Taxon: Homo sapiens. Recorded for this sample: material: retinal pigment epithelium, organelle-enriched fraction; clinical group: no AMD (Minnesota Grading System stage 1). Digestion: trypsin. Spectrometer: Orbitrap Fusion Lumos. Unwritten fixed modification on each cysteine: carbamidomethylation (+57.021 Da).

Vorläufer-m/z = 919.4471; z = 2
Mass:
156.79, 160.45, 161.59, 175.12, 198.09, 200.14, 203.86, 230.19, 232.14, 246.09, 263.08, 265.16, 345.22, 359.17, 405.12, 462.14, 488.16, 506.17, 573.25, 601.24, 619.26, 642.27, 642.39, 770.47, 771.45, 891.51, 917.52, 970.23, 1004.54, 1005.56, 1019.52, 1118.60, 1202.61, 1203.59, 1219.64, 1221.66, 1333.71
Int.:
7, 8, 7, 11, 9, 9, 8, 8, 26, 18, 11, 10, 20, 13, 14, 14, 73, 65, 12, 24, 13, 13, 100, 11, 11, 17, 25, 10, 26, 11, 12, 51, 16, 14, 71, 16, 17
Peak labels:
- y1, 175.12
- y2, 232.14
- y3, 345.22
- y6, 642.39
- y8, 917.52
- y9, 1004.54
- y10, 1118.60
- y11, 1219.64
- b3, 405.12
- b4, 506.17
- b5, 619.26
- y11-NH3, 1202.61
- b4-H2O, 488.16
- b5-H2O, 601.24
Ranking:
1. CFN[Ammonia-loss]TLTNSFQPSLLGR - 75%
Observed mass: 1836.880 Da